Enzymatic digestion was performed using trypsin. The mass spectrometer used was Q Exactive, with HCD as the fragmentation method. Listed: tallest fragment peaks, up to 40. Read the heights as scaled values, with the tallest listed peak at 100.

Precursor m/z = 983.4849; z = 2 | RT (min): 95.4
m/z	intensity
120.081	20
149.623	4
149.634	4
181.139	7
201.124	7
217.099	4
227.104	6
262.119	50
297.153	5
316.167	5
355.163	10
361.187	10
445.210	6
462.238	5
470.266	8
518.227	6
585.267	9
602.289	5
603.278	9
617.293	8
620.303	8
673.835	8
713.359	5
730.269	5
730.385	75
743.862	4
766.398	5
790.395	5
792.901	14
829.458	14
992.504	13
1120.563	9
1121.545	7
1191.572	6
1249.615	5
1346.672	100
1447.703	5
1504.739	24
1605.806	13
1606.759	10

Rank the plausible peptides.
1) FNVTGTPEQYVPYSTTR(+6) (99%)

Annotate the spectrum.
1346.672 is y11; 730.385 is y6; 262.119 is b2; 1504.739 is y13; 120.081 is imm F; 829.458 is y7; 992.504 is y8; 1605.806 is y14; 361.187 is b3; 355.163 is int(PEQ); 603.278 is b6-NH3; 1120.563 is y9; 620.303 is b6; 673.835 is y11++; 617.293 is int(PEQYV); 470.266 is y4; 201.124 is int(VT); 181.139 is y1; 227.104 is int(PE); 445.210 is b4-NH3; 518.227 is int(PEQY); 1447.703 is y12; 602.289 is b6-H2O; 713.359 is y6-NH3; 1249.615 is y10; 462.238 is b4; 743.862 is y13-H2O++

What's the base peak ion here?
m/z 1346.672 = y11; the last 11 residues (PEQYVPYSTTR), charge 1+.

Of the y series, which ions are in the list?
y1, y4, y6, y7, y8, y9, y10, y11, y12, y13 and y14.